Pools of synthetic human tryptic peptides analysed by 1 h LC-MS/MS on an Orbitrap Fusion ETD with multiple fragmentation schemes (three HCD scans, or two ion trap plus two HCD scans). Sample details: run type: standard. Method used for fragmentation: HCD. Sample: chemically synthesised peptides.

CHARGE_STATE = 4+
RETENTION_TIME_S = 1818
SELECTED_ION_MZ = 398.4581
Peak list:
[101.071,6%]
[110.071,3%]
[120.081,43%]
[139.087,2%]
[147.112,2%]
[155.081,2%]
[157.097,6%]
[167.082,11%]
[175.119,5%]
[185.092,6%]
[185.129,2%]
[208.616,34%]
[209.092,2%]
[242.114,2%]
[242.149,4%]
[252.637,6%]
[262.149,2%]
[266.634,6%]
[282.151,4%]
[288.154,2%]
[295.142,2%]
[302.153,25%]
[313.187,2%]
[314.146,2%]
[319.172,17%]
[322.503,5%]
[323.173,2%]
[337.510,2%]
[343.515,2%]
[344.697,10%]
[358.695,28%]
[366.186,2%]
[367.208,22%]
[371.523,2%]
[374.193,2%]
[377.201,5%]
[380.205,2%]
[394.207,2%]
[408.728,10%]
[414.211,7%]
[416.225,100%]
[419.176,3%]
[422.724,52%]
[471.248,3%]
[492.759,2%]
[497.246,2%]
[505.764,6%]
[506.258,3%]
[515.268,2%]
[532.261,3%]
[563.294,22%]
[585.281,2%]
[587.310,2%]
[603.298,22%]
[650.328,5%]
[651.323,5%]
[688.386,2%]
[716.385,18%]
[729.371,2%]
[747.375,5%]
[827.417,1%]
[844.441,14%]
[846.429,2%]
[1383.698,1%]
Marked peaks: 175.119 -> y1 +R; 262.149 -> y2 +S; 319.172 -> y3 +G; 416.225 -> y4 +P; 208.616 -> y4^2; 563.294 -> y5 +F; 282.151 -> y5^2; 650.328 -> y6 +S; 747.375 -> y7 +P; 374.193 -> y7^2; 419.176 -> b4; 532.261 -> b5 +L; 266.634 -> b5^2; 603.298 -> b6 +A; 302.153 -> b6^2; 716.385 -> b7 +L; 358.695 -> b7^2; 844.441 -> b8 +Q; 422.724 -> b8^2; 471.248 -> b9^2 +P; 343.515 -> b10^3 +S; 729.371 -> y7-H2O; 827.417 -> b8-NH3; 414.211 -> b8-NH3^2; 505.764 -> b10-H2O^2; 506.258 -> b10-NH3^2; 688.386 -> a7; 155.081 -> int(PG); 157.097 -> int(PS-CO); 167.082 -> int(PS-H2O); 185.092 -> int(PS); 185.129 -> int(LA); 242.114 -> int(PGS); 242.149 -> int(LQ); 313.187 -> int(ALQ); 101.071 -> Imm-Q; 110.071 -> Imm-H; 120.081 -> Imm-F
Putative peptide: HSHGLALQPSFPGSR, 0.99
Modifications: none
Chemical formula: C70H107N23O20
Theoretical neutral mass: 1589.8063 Da
Backbone bonds with an ion: 11 of 14
Order not fixed by the main ion series: H1-G4